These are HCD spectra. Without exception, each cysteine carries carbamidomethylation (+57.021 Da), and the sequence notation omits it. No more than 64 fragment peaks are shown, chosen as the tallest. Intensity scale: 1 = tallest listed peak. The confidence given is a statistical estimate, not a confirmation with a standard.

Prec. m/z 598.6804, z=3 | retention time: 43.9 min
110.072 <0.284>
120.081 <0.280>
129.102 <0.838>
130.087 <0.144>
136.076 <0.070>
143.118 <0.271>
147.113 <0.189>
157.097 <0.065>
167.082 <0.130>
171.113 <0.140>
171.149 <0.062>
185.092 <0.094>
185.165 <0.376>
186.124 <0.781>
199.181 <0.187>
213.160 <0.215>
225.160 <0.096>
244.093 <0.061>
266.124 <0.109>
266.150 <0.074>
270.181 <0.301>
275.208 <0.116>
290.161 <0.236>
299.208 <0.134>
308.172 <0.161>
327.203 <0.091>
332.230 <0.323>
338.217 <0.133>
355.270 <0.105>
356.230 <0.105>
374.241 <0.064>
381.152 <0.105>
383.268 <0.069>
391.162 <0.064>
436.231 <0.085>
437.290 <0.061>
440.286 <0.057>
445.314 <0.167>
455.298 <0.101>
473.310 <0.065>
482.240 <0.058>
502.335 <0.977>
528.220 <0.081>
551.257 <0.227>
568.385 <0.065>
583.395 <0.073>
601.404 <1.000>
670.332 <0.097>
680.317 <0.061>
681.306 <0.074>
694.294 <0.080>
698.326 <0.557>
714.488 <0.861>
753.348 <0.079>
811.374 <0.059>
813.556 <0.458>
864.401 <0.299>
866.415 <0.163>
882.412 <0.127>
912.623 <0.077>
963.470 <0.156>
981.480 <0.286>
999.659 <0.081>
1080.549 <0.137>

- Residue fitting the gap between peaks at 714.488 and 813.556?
  The residue mass of valine (V) is 99.068, which matches the gap of 99.068.

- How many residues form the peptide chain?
  It contains 17 residues.

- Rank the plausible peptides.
  GLHQDFPSVVLVGLGKK - 99%

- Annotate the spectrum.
  imm. H 110.072, imm. F 120.081, y1-H2O 129.102, y1-NH3 130.087, a2 143.118, y1 147.113, int VG 157.097, int PS-H2O 167.082, b2 171.113, int PS 185.092, int VL-CO 185.165, int GK 186.124, int VL 213.160, int QD 244.093, int HQ 266.124, int LVG 270.181, y2 275.208, b3-H2O 290.161, int LGK 299.208, b3 308.172, int VGLG 327.203, y3 332.230, int GLGK 356.230, int HQD 381.152, int LVGL 383.268, int QDF 391.162, b4 436.231, y4 445.314, b9-H2O(2+) 482.240, y5 502.335, int HQDF 528.220, b5 551.257, y6 601.404, a6 670.332, b6-H2O 680.317, b6-NH3 681.306, b6 698.326, y7 714.488, y8 813.556, b8-H2O 864.401, b8 882.412, y9 912.623, b9-H2O 963.470, b9 981.480, y10 999.659, b10 1080.549

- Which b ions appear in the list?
  b2, b3, b4, b5, b6, b8, b9 and b10.

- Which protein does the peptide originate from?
  Cytosol aminopeptidase (LAP3, P28838), residues 88 to 104.

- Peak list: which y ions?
  y1, y2, y3, y4, y5, y6, y7, y8, y9 and y10.

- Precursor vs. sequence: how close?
  Expected m/z 598.6806; deviation -0.3 ppm.